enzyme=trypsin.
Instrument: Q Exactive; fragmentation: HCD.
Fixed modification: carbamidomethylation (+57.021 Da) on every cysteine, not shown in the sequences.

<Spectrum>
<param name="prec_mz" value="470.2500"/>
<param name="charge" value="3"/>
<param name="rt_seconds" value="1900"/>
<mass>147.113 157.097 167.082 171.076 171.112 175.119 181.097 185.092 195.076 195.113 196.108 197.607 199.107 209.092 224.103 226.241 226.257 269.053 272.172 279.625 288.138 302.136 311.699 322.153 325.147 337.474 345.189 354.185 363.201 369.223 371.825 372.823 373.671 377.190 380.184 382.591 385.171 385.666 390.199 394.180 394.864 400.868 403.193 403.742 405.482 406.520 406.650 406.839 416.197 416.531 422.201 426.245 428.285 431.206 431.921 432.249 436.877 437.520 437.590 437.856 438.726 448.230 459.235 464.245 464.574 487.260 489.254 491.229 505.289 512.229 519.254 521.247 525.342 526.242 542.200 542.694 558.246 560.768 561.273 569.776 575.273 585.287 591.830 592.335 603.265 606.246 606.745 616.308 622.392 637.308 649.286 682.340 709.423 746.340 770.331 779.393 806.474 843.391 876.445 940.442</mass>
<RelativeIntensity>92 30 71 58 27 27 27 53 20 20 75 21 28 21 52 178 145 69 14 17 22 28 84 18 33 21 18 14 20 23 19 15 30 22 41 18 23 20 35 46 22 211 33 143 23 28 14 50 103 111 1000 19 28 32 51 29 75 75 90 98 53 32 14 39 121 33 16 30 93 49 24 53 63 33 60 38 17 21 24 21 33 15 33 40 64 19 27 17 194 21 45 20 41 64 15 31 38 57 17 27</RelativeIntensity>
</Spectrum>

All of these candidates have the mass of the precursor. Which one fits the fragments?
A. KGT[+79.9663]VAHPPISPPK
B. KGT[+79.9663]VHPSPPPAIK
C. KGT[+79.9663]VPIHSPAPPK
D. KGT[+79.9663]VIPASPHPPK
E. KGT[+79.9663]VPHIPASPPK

Choose B, KGT[+79.9663]VHPSPPPAIK.

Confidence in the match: 0.99
Labelled peaks:
147.113	y1
302.136	b5^2
311.699	y6^2
322.153	internal HPS
345.189	b7-98^2
363.201	internal PPPA
385.171	b7-18^2
385.666	b7-17^2
394.180	b7^2
403.742	y8^2
428.285	y4
437.590	precursor-98^3
464.245	precursor-18^3
464.574	precursor-17^3
491.229	b9^2
505.289	b5-98
525.342	y5
575.273	b11^2
591.830	y12-98^2
592.335	y12-98^2 13C
603.265	b5
622.392	y6
709.423	y7
770.331	b7-17
806.474	y8